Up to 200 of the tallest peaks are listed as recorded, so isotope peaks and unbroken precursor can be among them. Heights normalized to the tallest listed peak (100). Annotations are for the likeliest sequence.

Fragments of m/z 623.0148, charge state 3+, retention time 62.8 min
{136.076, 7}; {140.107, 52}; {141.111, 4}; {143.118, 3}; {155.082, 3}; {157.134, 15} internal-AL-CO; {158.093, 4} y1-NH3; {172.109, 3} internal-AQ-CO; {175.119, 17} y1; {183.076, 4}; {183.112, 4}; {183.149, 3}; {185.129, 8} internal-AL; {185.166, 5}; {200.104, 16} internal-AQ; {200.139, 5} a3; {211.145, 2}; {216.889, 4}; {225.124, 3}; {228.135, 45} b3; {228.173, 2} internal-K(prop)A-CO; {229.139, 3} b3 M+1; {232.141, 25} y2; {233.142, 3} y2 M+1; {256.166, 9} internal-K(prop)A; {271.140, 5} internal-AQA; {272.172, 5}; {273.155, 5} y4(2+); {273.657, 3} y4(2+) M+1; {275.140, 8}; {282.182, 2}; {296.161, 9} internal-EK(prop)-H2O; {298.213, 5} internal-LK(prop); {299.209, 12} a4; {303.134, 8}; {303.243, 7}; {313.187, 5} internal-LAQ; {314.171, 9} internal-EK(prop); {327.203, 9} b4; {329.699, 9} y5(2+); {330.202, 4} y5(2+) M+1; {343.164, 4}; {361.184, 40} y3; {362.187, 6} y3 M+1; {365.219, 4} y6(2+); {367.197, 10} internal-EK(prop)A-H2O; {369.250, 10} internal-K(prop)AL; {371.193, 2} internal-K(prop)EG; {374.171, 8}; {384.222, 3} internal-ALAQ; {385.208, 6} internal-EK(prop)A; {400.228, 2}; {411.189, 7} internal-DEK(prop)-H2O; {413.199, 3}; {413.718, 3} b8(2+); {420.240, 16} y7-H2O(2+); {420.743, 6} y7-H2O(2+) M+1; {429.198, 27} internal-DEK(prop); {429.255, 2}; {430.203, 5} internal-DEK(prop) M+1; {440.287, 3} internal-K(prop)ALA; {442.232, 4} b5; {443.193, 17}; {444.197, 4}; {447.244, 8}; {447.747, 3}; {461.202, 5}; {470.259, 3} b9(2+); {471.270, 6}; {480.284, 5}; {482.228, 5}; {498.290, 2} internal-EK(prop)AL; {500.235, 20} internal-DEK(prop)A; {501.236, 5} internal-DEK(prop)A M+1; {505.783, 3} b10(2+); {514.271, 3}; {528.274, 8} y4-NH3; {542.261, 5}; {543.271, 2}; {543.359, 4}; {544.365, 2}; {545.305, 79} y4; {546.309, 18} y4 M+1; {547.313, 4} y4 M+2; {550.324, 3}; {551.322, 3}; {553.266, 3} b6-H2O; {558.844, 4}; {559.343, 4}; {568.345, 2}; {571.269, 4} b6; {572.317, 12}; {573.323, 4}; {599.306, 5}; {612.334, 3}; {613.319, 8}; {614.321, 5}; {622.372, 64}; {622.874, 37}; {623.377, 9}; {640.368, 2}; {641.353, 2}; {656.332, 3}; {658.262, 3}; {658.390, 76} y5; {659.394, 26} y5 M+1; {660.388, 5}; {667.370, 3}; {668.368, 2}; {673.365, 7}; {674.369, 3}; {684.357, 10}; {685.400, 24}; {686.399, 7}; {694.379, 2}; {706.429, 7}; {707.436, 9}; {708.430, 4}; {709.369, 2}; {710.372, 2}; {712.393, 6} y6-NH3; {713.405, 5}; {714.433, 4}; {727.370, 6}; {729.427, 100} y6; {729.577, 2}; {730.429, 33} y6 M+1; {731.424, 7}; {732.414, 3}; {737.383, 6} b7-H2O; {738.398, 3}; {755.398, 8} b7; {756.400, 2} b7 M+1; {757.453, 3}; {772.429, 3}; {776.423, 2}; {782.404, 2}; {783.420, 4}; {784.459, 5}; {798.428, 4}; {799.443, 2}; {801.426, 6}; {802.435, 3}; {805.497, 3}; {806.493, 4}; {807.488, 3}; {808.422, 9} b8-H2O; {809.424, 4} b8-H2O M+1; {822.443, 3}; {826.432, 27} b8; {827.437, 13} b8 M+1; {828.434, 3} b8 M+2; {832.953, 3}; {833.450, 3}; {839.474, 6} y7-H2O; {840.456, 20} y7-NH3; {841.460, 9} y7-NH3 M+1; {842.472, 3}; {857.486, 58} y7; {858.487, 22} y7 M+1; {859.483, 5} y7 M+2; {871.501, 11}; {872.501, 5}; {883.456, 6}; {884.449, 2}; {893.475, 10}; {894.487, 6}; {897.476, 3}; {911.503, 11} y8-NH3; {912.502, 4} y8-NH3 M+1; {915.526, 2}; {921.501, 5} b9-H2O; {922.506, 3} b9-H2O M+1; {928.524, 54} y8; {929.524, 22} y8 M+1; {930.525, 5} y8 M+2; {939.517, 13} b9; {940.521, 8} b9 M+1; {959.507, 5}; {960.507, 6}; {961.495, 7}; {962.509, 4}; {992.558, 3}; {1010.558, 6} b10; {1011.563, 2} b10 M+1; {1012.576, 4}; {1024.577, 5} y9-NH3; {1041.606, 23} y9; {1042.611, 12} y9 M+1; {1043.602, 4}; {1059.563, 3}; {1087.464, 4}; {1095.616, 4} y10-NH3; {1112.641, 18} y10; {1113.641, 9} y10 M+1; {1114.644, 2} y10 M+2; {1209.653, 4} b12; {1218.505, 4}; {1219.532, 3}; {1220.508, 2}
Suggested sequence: GGLVDEK(prop)ALAQALK(prop)EGR, 90%
PTMs: propionylation on K7 and propionylation on K14
Formula: C81H139N23O27
Precursor mass error: +0.8 ppm
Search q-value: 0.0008
Neutral mass: 1866.023 Da
Order taken from the database: G1-L3

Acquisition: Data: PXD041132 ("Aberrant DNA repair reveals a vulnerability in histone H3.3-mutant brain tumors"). Species sampled: Homo sapiens. Conditions of this sample: strain: U2OS; material: cells (histone gel bands from total extract). Proteins were proteolysed with trypsin. Acquisition details: instrument Q Exactive HF, fragmentation HCD.